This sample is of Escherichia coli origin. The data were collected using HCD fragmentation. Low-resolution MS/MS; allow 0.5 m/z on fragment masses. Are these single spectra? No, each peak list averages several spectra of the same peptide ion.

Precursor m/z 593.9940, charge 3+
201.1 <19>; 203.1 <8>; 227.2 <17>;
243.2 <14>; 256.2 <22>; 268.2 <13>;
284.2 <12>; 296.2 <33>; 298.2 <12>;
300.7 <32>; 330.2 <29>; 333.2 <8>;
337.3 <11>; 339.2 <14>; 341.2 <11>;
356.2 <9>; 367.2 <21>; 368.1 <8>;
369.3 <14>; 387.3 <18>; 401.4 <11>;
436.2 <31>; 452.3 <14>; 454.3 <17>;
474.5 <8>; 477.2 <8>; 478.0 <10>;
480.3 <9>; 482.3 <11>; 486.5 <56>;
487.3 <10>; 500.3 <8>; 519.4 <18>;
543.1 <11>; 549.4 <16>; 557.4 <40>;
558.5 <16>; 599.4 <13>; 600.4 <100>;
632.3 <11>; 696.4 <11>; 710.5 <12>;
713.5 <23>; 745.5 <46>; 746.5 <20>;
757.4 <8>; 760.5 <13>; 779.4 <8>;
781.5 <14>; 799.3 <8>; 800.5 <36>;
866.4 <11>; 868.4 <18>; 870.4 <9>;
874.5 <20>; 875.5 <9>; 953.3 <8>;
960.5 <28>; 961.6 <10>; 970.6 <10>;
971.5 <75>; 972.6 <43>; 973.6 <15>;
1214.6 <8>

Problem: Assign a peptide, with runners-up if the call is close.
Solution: {"E[-18.0106]ALASLELPEGMGLIVR": "very strong"}

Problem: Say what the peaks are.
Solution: y2-H2O+ 256.2 | a3+ 268.2 | b3+ 296.2 | a4+ 339.2 | b4+ 367.2 | y3-H2O+ 369.3 | y3+ 387.3 | b5-H2O+ 436.2 | b5+ 454.3 | y9-H2O++ 477.2 | y9++ 486.5 | y4+ 500.3 | y10++ 543.1 | b6-H2O+ 549.4 | y5+ 557.4 | y5+ iso1 558.5 | b7+ 696.4 | y7+ 745.5 | y7+ iso1 746.5 | y8+ 874.5 | y8+ iso1 875.5 | y9+ 971.5 | y9+ iso1 972.6

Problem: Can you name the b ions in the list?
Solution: b3, b4, b5 and b7.

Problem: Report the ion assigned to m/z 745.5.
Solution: What appears at m/z 745.5 is y7+, namely the last 7 residues (GMGLIVR), charge 1+.